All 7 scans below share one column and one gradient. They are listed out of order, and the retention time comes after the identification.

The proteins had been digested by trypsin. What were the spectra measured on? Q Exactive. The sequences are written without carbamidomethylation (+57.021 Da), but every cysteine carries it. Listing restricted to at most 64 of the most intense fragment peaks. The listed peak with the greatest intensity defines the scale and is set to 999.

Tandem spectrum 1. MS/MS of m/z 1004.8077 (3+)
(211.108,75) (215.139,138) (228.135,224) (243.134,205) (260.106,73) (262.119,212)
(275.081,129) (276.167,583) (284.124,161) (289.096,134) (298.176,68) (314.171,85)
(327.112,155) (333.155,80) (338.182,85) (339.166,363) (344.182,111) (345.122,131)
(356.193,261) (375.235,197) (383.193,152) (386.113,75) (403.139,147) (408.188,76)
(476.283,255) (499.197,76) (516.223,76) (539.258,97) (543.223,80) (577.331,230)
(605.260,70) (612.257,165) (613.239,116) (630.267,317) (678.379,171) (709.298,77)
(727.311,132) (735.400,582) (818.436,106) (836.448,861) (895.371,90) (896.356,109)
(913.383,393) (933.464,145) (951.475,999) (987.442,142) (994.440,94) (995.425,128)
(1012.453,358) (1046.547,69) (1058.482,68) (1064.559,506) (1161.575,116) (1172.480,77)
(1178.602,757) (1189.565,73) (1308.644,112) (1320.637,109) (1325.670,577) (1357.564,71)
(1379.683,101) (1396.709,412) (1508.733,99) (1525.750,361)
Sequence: QVQCNPGEVCTTLEAFNLDTGTTTVTR (almost certain)
Peaks accounted for: 951.475 [y9]; 836.448 [y8]; 1178.602 [y11]; 276.167 [y2]; 735.400 [y7]; 1325.670 [y12]; 1064.559 [y10]; 1396.709 [y13]; 913.383 [b8]; 339.166 [b3-NH3]; 1525.750 [y14]; 1012.453 [b9]; 630.267 [b5]; 356.193 [b3]; 476.283 [y4]; 577.331 [y5]; 228.135 [b2]; 262.119 [FN internal]; 243.134 [LE internal]; 375.235 [y3]; 678.379 [y6]; 612.257 [b5-H2O]; 284.124 [PGE internal]; 383.193 [PGEV internal]; 403.139 [QCN internal]; 933.464 [y9-H2O]; 215.139 [TL internal]; 289.096 [QC internal]; 275.081 [CN internal]; 995.425 [b9-NH3]; 613.239 [b5-NH3]; 1161.575 [y11-NH3]; 1308.644 [y12-NH3]; 344.182 [TLE internal]; 896.356 [b8-NH3]; 818.436 [y8-H2O]; 1379.683 [y13-NH3]; 1508.733 [y14-NH3]; 994.440 [b9-H2O]; 895.371 [b8-H2O]; 338.182 [b3-H2O]; 314.171 [LEA internal]; 543.223 [PGEVC internal]; 333.155 [AFN internal]; 1172.480 [b10]; 516.223 [b4]; 499.197 [b4-NH3]; 211.108 [b2-NH3]; 260.106 [VC internal]; 1357.564 [b12-NH3]; 1046.547 [y10-H2O]
Retention time: 84.3 min

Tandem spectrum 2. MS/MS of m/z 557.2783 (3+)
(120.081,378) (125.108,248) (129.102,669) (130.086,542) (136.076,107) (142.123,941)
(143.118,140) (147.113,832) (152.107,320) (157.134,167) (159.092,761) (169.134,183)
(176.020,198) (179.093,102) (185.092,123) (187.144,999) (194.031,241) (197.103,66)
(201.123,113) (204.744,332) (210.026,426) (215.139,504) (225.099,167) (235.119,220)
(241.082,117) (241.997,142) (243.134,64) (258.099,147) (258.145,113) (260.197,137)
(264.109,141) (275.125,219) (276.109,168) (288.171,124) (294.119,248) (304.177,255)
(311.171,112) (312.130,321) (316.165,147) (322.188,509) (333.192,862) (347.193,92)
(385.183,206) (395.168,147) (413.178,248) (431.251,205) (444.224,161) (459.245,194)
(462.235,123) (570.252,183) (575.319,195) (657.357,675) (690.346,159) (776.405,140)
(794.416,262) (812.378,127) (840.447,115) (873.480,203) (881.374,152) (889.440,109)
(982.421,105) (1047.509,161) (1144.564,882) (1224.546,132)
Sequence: LTSSHPSAAQDIEWK (almost certain)
Peaks accounted for: 187.144 [a2]; 1144.564 [y10]; 333.192 [y2]; 147.113 [y1]; 159.092 [Imm-W]; 129.102 [y1-H2O]; 130.086 [y1-NH3]; 215.139 [b2]; 312.130 [SSH internal]; 413.178 [TSSH internal]; 294.119 [SSH-H2O internal]; 575.319 [y4]; 570.252 [PSAAQD internal]; 1047.509 [y9]; 444.224 [y3-H2O]; 690.346 [y5]; 316.165 [y2-NH3]; 462.235 [y3]; 889.440 [y7]
Retention time: 48.7 min

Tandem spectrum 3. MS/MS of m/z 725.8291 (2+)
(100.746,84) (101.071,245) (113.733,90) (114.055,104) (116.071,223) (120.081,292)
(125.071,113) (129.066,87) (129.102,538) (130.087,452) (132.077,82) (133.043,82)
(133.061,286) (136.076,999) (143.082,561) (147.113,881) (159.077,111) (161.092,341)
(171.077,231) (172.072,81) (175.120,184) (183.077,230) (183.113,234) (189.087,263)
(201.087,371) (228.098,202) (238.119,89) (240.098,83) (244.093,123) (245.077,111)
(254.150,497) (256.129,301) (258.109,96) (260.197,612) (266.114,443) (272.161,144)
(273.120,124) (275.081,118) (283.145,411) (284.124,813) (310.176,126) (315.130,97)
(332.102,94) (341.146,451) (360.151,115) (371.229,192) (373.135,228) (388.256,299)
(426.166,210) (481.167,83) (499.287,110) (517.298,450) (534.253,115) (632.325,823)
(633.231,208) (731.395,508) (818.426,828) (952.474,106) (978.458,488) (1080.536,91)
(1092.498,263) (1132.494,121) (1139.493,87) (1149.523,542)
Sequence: [+42.0106]-ASTGNCSVDEQLK (almost certain)
Peaks accounted for: 147.113 [y1]; 818.426 [y7]; 632.325 [y5]; 284.124 [b3-H2O]; 260.197 [y2]; 1149.523 [y10]; 129.102 [y1-H2O]; 731.395 [y6]; 978.458 [y8]; 130.087 [y1-NH3]; 341.146 [b4-H2O]; 517.298 [y4]; 201.087 [b2]; 161.092 [ST-CO internal]; 388.256 [y3]; 189.087 [ST internal]; 1092.498 [y9]; 101.071 [Imm-Q]; 171.077 [ST-H2O internal]; 183.077 [b2-H2O]; 373.135 [DEQ internal]; 633.231 [b6]; 371.229 [y3-NH3]; 273.120 [TGN internal]; 1132.494 [y10-NH3]; 275.081 [NC internal]; 360.151 [STGN internal]; 245.077 [DE internal]; 159.077 [TG internal]; 499.287 [y4-H2O]; 114.055 [b1]; 258.109 [EQ internal]; 332.102 [GNC internal]; 240.098 [EQ-H2O internal]; 133.043 [Imm-C(cam)]; 172.072 [GN internal]
Retention time: 44.8 min

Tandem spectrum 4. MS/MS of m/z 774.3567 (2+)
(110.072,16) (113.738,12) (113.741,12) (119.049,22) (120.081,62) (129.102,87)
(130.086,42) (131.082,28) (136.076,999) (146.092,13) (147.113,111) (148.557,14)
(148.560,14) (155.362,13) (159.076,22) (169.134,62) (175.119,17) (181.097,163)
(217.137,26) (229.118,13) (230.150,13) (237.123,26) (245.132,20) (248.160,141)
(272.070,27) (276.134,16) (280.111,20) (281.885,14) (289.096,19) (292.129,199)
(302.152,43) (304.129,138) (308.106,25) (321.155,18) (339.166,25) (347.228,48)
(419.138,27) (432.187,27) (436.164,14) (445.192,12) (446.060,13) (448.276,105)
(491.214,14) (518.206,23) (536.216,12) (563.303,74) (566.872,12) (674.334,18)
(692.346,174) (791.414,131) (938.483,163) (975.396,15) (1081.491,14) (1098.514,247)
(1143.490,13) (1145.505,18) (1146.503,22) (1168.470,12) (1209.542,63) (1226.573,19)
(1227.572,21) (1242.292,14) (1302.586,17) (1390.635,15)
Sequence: GTYQCFVEDTVTK (almost certain)
Peaks accounted for: 136.076 [Imm-Y]; 1098.514 [y9]; 292.129 [YQ internal]; 692.346 [y6]; 938.483 [y8]; 248.160 [y2]; 304.129 [b3-H2O]; 791.414 [y7]; 147.113 [y1]; 448.276 [y4]; 129.102 [y1-H2O]; 563.303 [y5]; 1209.542 [y10-NH3]; 120.081 [Imm-F]; 347.228 [y3]; 130.086 [y1-NH3]; 131.082 [a2]; 432.187 [b4-H2O]; 308.106 [CF internal]; 159.076 [b2]; 1227.572 [y10 13C]; 280.111 [CF-CO internal]; 289.096 [QC internal]; 1226.573 [y10]; 674.334 [y6-H2O]; 436.164 [QCF internal]; 1081.491 [y9-NH3]; 491.214 [FVED internal]; 230.150 [y2-H2O]; 229.118 [VE internal]; 445.192 [VEDT internal]; 536.216 [CFVE internal]
Retention time: 63.3 min

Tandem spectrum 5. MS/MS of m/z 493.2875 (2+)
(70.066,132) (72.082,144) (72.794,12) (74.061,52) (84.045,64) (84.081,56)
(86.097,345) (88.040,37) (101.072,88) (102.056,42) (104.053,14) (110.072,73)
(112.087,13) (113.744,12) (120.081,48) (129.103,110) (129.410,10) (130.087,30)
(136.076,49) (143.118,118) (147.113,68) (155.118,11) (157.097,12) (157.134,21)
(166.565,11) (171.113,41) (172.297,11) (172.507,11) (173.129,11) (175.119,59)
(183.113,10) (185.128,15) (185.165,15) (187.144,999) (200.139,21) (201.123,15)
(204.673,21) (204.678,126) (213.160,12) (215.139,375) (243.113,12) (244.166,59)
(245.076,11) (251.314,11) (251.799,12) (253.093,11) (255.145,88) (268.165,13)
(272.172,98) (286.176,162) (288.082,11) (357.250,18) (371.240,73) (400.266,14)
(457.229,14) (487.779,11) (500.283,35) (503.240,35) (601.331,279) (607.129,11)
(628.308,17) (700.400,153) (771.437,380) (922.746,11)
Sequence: TLAVTEVPR (almost certain)
Peaks accounted for: 187.144 [a2]; 771.437 [y7]; 215.139 [b2]; 86.097 [Imm-L/I]; 601.331 [y5]; 286.176 [b3]; 700.400 [y6]; 72.082 [Imm-V]; 70.066 [Imm-P]; 143.118 [AV-CO internal]; 272.172 [y2]; 255.145 [y2-NH3]; 371.240 [y3]; 84.045 [Imm-E-H2O]; 175.119 [y1]; 74.061 [a1]; 102.056 [Imm-E]; 171.113 [AV internal]; 500.283 [y4]; 157.134 [LA-CO internal]; 201.123 [VT internal]; 185.128 [LA internal]; 112.087 [Imm-R-NH3]; 268.165 [b3-H2O]; 173.129 [VT-CO internal]; 183.113 [VT-H2O internal]
Retention time: 49.1 min

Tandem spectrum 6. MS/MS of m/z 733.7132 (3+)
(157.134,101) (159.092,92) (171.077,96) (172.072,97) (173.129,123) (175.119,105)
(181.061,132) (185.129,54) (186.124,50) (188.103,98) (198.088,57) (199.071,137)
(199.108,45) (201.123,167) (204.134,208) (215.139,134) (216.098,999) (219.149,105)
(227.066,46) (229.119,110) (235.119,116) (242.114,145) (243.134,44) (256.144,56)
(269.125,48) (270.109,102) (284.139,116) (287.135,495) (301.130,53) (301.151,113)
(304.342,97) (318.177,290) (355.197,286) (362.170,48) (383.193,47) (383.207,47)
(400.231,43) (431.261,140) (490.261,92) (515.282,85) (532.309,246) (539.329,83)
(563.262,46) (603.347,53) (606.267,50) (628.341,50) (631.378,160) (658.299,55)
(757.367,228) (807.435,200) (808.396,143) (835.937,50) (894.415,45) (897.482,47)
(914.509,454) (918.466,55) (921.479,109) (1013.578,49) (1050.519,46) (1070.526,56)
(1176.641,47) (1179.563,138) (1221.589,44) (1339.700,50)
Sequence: TNALEPPHYYVPWVTLNGK (almost certain)
Peaks accounted for: 216.098 [b2]; 287.135 [b3]; 914.509 [y8]; 318.177 [y3]; 532.309 [y5]; 757.367 [PPHYYV internal]; 204.134 [y2]; 201.123 [VT internal]; 631.378 [y6]; 431.261 [y4]; 199.071 [b2-NH3]; 215.139 [TL internal]; 173.129 [VT-CO internal]; 235.119 [PH internal]; 284.139 [PW internal]; 301.151 [y3-NH3]; 270.109 [b3-NH3]; 157.134 [AL-CO internal]; 188.103 [a2]; 172.072 [NG internal]; 159.092 [Imm-W]; 515.282 [y5-NH3]; 198.088 [b2-H2O]; 256.144 [PW-CO internal]; 658.299 [PPHYY internal]; 185.129 [AL internal]; 301.130 [HY internal]; 1339.700 [y11]; 186.124 [y2-H2O]; 835.937 [y14++]; 1013.578 [y9]; 269.125 [b3-H2O]; 1176.641 [y10]; 383.193 [b4-NH3]; 383.207 [VPW internal]; 897.482 [y8-NH3]; 563.262 [HYYV internal]; 243.134 [LE internal]; 400.231 [y7-H2O++]
Retention time: 84.5 min

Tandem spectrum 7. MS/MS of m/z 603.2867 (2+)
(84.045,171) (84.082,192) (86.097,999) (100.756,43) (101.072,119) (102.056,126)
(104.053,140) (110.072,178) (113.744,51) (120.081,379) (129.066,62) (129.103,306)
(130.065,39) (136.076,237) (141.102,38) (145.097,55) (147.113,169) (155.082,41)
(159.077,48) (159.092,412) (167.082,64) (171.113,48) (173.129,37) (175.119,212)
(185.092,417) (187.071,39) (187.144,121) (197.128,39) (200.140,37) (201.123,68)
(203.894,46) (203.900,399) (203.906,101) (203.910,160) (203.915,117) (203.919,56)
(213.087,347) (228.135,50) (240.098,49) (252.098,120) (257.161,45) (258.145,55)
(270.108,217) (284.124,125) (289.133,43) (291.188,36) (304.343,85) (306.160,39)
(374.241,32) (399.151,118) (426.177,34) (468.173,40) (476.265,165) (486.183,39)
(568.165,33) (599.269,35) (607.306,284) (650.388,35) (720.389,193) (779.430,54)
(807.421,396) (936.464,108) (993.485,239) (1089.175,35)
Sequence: DPGESIMGLMR (almost certain)
Peaks accounted for: 86.097 [Imm-L/I]; 185.092 [a2]; 807.421 [y7]; 213.087 [b2]; 607.306 [y5]; 993.485 [y9]; 270.108 [b3]; 175.119 [y1]; 720.389 [y6]; 84.045 [Imm-E-H2O]; 476.265 [y4]; 104.053 [Imm-M]; 102.056 [Imm-E]; 284.124 [PGE internal]; 252.098 [b3-H2O]; 399.151 [b4]; 936.464 [y8]; 201.123 [SI internal]; 159.077 [GE-CO internal]; 171.113 [GL internal]; 289.133 [y2-NH3]; 155.082 [PG internal]; 468.173 [b5-H2O]; 306.160 [y2]; 187.071 [GE internal]; 486.183 [b5]; 173.129 [SI-CO internal]; 599.269 [b6]
Retention time: 78.3 min